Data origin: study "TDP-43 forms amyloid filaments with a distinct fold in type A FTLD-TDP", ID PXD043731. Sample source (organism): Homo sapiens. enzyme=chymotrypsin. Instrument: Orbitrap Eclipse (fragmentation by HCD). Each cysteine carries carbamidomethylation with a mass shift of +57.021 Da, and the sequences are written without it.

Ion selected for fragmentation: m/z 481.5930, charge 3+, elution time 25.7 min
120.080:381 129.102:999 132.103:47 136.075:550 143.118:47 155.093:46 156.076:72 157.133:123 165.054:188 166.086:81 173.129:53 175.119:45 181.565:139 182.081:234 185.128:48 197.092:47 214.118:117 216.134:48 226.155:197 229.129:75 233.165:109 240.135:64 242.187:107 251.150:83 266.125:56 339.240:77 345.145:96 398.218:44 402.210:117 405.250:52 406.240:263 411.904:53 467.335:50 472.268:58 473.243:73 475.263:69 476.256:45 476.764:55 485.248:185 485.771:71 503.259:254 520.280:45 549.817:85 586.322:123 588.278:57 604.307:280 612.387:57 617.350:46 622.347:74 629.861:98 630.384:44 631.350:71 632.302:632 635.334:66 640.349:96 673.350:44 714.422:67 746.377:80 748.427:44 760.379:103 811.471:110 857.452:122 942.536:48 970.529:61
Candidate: RTSGTEPKIKYY (prob. 0.99)
Elemental formula: C65H103N17O20
Calculated mass: 1441.7565 Da
Error: +0.4 ppm
Intensity explained: 52%
Bond coverage: 8 of 11
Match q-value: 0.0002
Fragment matches: 136.075 imm. Y; 182.081 y1; 226.155 internal-PK; 242.187 internal-KI; 339.240 internal-PKI; 345.145 y2; 402.210 b4; 405.250 internal-IKY; 406.240 y6^2; 467.335 internal-PKIK; 473.243 y3; 475.263 a5; 476.764 b9-18^2; 485.248 b5-18; 485.771 b9^2; 503.259 b5; 549.817 b10^2; 586.322 y4; 604.307 a6; 622.347 b11-18^2; 631.350 b11^2; 632.302 b6; 714.422 y5; 811.471 y6; 857.452 b8; 942.536 a9; 970.529 b9